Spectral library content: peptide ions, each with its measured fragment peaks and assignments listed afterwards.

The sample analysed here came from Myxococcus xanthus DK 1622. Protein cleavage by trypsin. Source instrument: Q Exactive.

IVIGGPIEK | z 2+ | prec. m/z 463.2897
69.071   3
70.066   6 P immonium
72.082   18 V immonium
74.061   1
84.081   2 K-NH3 immonium
86.097   100 L/I immonium
90.056   2
120.081   2
129.102   3 y1-H2O
130.086   1 y1-NH3
136.076   1
147.113   2 y1
155.082   2 internal GP
157.097   1
167.056   1
171.113   2 internal IG
175.119   2
180.138   2
183.149   5 internal PI-CO
185.165   66 a2
211.144   1 internal PI
212.103   2 internal GGP
213.160   29 b2
258.145   3 y2-H2O
269.185   1
276.155   5 y2
297.192   5
325.187   4 internal IGGP
340.187   1 internal PIE
357.213   1 y7(2+)
359.028   2
360.029   5
376.690   2
397.207   1 internal GPIE
409.215   1
410.276   4
426.236   2
430.091   2
436.217   1
438.269   2
454.229   3
486.292   4 y4
539.321   1
543.314   6 y5
567.315   2
600.335   23 y6
629.300   2
713.419   40 y7
812.490   5 y8
ID confidence: 99%